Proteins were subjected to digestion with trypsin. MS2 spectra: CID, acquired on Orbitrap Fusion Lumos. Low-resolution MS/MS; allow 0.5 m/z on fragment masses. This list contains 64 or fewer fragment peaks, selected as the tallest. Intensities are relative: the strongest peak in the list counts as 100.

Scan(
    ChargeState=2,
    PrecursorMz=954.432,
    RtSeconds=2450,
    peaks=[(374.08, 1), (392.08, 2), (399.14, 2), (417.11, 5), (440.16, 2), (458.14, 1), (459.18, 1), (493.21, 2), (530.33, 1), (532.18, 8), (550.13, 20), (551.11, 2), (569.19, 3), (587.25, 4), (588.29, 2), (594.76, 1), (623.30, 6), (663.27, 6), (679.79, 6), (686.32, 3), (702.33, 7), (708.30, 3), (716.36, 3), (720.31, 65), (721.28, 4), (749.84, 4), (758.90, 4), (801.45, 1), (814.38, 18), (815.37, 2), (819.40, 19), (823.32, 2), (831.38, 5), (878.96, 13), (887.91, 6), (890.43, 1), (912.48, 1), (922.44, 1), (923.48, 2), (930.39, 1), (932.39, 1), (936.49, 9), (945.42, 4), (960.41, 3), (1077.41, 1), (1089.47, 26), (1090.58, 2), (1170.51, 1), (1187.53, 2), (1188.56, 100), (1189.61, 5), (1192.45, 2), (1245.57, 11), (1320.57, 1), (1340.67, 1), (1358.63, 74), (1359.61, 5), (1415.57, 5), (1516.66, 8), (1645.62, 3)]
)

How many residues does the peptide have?
Peptide length = 15 residues.

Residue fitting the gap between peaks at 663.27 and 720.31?
Spacing 57.04 -> glycine (G), residue mass 57.02.

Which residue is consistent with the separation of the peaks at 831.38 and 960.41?
The step is 129.03; glutamate (E) has residue mass 129.04 and matches it.

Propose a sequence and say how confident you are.
(tmt)-TQEQDEEVGLGTEED
P(correct): 0.99

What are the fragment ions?
392.08 is y3; 532.18 is y5-H2O; 550.13 is y5; 551.11 is y5 13C; 663.27 is y6; 702.33 is y7-H2O; 716.36 is b4; 720.31 is y7; 721.28 is y7 13C; 814.38 is b5-NH3; 815.37 is b5-NH3 13C; 819.40 is y8; 831.38 is b5; 930.39 is y9-H2O; 945.42 is precursor-H2O++; 960.41 is b6; 1089.47 is b7; 1090.58 is b7 13C; 1170.51 is b8-H2O; 1188.56 is b8; 1189.61 is b8 13C; 1192.45 is y11; 1245.57 is b9; 1340.67 is b10-H2O; 1358.63 is b10; 1359.61 is b10 13C; 1415.57 is b11; 1516.66 is b12; 1645.62 is b13